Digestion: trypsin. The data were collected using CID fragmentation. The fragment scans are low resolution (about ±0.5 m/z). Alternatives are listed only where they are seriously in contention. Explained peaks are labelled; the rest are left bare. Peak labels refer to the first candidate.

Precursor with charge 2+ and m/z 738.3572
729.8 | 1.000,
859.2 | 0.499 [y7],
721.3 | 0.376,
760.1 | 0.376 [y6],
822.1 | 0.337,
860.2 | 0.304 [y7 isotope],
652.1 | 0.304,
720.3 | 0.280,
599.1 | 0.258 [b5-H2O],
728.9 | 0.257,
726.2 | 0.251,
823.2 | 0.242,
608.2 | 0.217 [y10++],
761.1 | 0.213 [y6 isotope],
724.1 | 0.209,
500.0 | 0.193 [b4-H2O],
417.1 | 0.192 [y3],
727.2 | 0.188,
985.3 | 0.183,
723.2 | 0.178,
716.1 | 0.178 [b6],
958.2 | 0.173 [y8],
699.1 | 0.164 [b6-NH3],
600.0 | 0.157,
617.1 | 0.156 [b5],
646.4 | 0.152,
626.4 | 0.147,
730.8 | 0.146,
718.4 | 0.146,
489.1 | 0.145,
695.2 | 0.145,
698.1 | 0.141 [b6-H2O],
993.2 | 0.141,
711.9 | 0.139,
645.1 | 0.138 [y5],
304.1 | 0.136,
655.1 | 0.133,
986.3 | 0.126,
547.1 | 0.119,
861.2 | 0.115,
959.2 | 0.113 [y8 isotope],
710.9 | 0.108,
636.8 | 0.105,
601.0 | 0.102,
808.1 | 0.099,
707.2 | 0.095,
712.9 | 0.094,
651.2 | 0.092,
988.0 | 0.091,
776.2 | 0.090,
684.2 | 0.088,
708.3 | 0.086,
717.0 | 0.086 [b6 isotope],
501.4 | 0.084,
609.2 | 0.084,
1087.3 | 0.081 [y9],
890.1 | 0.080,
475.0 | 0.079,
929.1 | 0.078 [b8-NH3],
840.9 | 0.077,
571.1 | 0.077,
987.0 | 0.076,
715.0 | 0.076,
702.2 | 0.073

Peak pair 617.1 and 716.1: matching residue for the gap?
The distance between the peaks is 99.0, which fits the residue mass of valine (V), 99.1.

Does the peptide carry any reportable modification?
Nope.

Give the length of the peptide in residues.
It contains 12 residues.

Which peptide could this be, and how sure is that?
1. EMQEVVDDILER, 99%